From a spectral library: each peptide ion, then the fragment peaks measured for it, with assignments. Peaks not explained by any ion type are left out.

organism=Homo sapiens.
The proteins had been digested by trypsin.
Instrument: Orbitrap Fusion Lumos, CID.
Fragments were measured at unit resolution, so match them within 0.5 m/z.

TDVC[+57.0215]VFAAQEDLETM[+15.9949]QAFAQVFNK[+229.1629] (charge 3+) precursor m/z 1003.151
<pre>
(376.29,10) (y1)
(490.32,15) (y2)
(575.22,12) (b5)
(620.31,8) (y3-NH3)
(637.43,51) (y3)
(722.32,11) (b6)
(736.52,18) (y4)
(793.33,15) (b7)
(846.47,11) (y5-H2O or b8-H2O)
(864.49,33) (y5)
(865.49,11) (y5 13C)
(917.52,10) (y6-H2O)
(918.37,7) (y6-H2O 13C)
(935.54,34) (y6)
(944.12,11) (y14 2+)
(963.53,13) (b17 2+)
(992.51,6) (b9)
(1063.64,18) (b19-H2O 2+ or y16-H2O 2+)
(1072.51,30) (y16 2+ or b19 2+)
(1082.55,14) (y7)
(1121.57,16) (b10)
(1143.65,41) (y18 2+)
(1153.65,8) (y8)
(1186.26,100) (b21 2+)
(1217.36,26) (y19 2+)
(1259.74,22) (b22 2+)
(1281.68,7) (y9)
(1478.71,10) (b13)
(1479.77,6) (b13 13C)
</pre>
Est. probability: 99%

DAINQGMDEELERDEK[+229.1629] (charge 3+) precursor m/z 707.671
<pre>
(300.06,3) (b3)
(376.28,5) (y1)
(388.99,10) (y4 2+)
(505.28,3) (y2)
(542.21,10) (b5)
(543.19,4) (b5 13C)
(608.15,30) (y13 3+)
(620.27,3) (y3)
(639.03,8) (y8 2+)
(645.92,35) (y14 3+)
(696.46,25) (y9 2+)
(762.01,10) (y10 2+)
(790.60,75) (y11 2+)
(854.66,24) (y12 2+)
(911.69,100) (y13 2+)
</pre>
Est. probability: 99%

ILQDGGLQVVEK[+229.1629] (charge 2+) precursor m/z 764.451
<pre>
(227.13,2) (b2)
(355.23,4) (b3)
(376.26,33) (y1)
(377.30,2) (y1 13C)
(470.26,9) (b4)
(471.15,4) (b4 13C)
(487.33,4) (y2-H2O)
(505.32,69) (y2)
(506.26,7) (y2 13C)
(566.34,3) (b6-H2O)
(567.25,6) (b6-NH3)
(568.31,2) (b6-NH3 13C)
(584.26,6) (b6)
(586.36,2) (y3-H2O)
(604.36,100) (y3)
(605.38,14) (y3 13C)
(642.54,18) (y10-H2O 2+)
(651.33,46) (y10 2+)
(669.35,6) (a7)
(679.39,6) (b7-H2O)
(697.35,24) (b7)
(698.48,8) (b7 13C)
(703.48,58) (y4)
(704.51,9) (y4 13C)
(755.68,20) (precursor-H2O 2+)
(807.36,4) (b8-H2O)
(808.39,6) (b8-NH3)
(813.47,5) (y5-H2O)
(814.46,9) (y5-NH3)
(815.44,2) (y5-NH3 13C)
(825.41,21) (b8)
(826.39,5) (b8 13C)
(831.51,60) (y5)
(832.49,12) (y5 13C)
(906.52,7) (b9-H2O)
(907.45,8) (b9-NH3)
(908.58,3) (b9-NH3 13C)
(924.49,45) (b9)
(925.49,10) (b9 13C)
(944.60,15) (y6)
(945.59,4) (y6 13C)
(1001.62,13) (y7)
(1002.61,4) (y7 13C)
(1005.55,4) (b10-H2O)
(1023.55,33) (b10)
(1024.54,10) (b10 13C)
(1058.63,31) (y8)
(1059.63,7) (y8 13C)
(1134.58,3) (b11-H2O)
(1152.61,22) (b11)
(1153.58,7) (b11 13C)
(1173.68,25) (y9)
(1174.71,7) (y9 13C)
(1301.78,2) (y10)
</pre>
Est. probability: 99%